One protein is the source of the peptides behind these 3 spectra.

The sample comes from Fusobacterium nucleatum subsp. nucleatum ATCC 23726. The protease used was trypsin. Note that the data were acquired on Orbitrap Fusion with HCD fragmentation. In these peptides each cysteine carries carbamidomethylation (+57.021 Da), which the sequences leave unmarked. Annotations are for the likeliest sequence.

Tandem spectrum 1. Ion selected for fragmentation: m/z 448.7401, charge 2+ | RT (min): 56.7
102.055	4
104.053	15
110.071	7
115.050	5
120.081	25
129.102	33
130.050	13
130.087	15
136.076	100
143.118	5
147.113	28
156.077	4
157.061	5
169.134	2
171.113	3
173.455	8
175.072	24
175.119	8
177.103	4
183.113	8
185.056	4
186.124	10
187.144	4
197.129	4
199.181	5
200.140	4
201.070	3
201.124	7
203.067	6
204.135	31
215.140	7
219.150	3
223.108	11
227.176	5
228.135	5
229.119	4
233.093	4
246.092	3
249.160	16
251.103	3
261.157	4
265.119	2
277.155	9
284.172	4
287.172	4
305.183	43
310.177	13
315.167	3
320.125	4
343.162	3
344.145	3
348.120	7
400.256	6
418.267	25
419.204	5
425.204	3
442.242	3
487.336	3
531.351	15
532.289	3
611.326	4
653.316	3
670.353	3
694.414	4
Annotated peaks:
147.113 → y1
204.135 → y2
305.183 → y3
418.267 → y4
531.351 → y5
694.414 → y6
203.067 → b2
129.102 → y1-H2O
130.087 → y1-NH3
186.124 → y2-H2O
287.172 → y3-H2O
400.256 → y4-H2O
201.124 → y4-NH3^2+
185.056 → b2-H2O
348.120 → b3-H2O
175.072 → a2
187.144 → int LT-CO
197.129 → int LT-H2O
199.181 → int IL-CO
215.140 → int LT
223.108 → int SY-CO
227.176 → int IL
233.093 → int SY-H2O
249.160 → int YI-CO
251.103 → int SY
277.155 → int YI
136.076 → imm(Y)
Possible sequences:
1) DSYILTGK | 0.99

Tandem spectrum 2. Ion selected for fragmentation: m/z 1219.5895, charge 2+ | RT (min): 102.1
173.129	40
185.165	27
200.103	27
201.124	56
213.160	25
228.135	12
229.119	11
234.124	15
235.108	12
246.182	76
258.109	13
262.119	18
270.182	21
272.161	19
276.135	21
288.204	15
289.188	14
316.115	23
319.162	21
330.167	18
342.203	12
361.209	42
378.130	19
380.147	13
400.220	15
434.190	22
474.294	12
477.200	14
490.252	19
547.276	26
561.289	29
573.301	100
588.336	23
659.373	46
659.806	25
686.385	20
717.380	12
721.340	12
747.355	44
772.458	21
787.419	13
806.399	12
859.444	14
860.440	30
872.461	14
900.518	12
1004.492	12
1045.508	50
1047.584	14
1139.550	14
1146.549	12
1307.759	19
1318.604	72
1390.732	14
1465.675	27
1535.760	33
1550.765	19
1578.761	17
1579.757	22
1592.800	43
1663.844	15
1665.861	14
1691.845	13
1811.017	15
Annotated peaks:
246.182 → y2
361.209 → y3
490.252 → y4
561.289 → y5
747.355 → y7
860.440 → y8
1579.757 → y15
262.119 → b2
859.444 → b8
1045.508 → b10
1146.549 → b11
1318.604 → b13
659.806 → b13^2+
1465.675 → b14
1578.761 → b15
1691.845 → b16
234.124 → a2
1550.765 → a15
1663.844 → a16
258.109 → int GEA
276.135 → int FAG
316.115 → int EAD
Possible sequences:
1) NFAGLRAEADTGDFILGEAEDVK | 0.90
Further peaks fit a co-eluting peptide: IVGFTSTDGYDFEASEAVIDGDK (2+), giving b2 213.160, b3 270.182, y3 319.162, y4 434.190, y5 547.276, y7 717.380, y10 1004.492

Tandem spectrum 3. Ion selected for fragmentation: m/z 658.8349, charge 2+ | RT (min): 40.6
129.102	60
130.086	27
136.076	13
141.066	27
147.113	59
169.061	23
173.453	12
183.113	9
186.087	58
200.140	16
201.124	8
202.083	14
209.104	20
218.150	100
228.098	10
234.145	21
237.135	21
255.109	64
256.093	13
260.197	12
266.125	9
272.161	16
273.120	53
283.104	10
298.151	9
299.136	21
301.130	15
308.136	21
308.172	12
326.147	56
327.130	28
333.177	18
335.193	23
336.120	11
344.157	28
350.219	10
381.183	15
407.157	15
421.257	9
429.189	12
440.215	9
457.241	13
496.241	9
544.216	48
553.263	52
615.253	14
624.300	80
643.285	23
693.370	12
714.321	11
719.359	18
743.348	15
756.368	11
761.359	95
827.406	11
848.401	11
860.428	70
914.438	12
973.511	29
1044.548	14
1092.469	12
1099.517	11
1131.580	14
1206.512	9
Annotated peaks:
147.113 → y1
218.150 → y2
333.177 → y3
496.241 → y4
553.263 → y5
624.300 → y6
761.359 → y7
381.183 → y7^2+
860.428 → y8
973.511 → y9
1044.548 → y10
1131.580 → y11
186.087 → b2
273.120 → b3
344.157 → b4
457.241 → b5
693.370 → b7
1099.517 → b11
129.102 → y1-H2O
130.086 → y1-NH3
200.140 → y2-H2O
201.124 → y2-NH3
743.348 → y7-H2O
169.061 → b2-NH3
255.109 → b3-H2O
256.093 → b3-NH3
326.147 → b4-H2O
327.130 → b4-NH3
440.215 → b5-NH3
202.083 → int NS
209.104 → int HA
237.135 → int VH
266.125 → int HAG
272.161 → int SAI
308.172 → int VHA
336.120 → int GYD
350.219 → int IVH
407.157 → int AGYD
421.257 → int AIVH
429.189 → int HAGY
136.076 → imm(Y)
Possible sequences:
1) ANSAIVHAGYDAK | 0.99

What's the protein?
FAD dependent oxidoreductase (glpO, D5RC44).

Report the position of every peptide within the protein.
ANSAIVHAGYDAK (65-77), NFAGLRAEADTGDFILGEAEDVK (328-350), DSYILTGK (489-496).

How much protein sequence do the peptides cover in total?
9% (44 of 498 residues).